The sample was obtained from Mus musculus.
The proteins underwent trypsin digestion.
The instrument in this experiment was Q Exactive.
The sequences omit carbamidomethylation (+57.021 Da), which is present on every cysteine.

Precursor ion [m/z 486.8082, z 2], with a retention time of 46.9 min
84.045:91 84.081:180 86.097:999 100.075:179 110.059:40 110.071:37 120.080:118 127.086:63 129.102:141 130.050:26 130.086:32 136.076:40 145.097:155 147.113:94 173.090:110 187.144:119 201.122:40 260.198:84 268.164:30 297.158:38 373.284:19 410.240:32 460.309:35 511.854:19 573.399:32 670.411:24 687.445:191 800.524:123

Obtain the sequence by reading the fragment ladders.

At charge 2+, a precursor m/z of 486.8082 gives a neutral mass of 971.602 Da.

y fragments, read from the C-terminus, starting with one water and one proton (19.018):
y1 147.113: +128.095 = K
y2 260.198: +113.085 = L/I
y3 373.284: +113.086 = L/I
y4 460.309: +87.025 = S
y5 573.399: +113.090 = L/I
y6 687.445: +114.046 = N
y7 800.524: +113.079 = L/I
Between the last y ion and the whole peptide (MH+): 172.09 = maybe A + T; order not shown

These singly charged ions give only part of the sequence: [172.09 Da]LNLSLLK. Each L may be isoleucine.

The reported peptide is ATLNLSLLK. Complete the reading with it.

172.09: AT, 172.085 by calculation
Calculated mass 971.602 Da; observed 971.602 Da.

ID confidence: near certain
Ion assignments: 84.08 (imm. K-17), 86.10 (imm. L/I), 129.10 (y1-18), 130.09 (y1-17), 145.10 (a2), 147.11 (y1), 173.09 (b2), 201.12 (LS internal), 260.20 (y2), 268.16 (b3-18), 373.28 (y3), 460.31 (y4), 573.40 (y5), 670.41 (y6-17), 687.45 (y6), 800.52 (y7)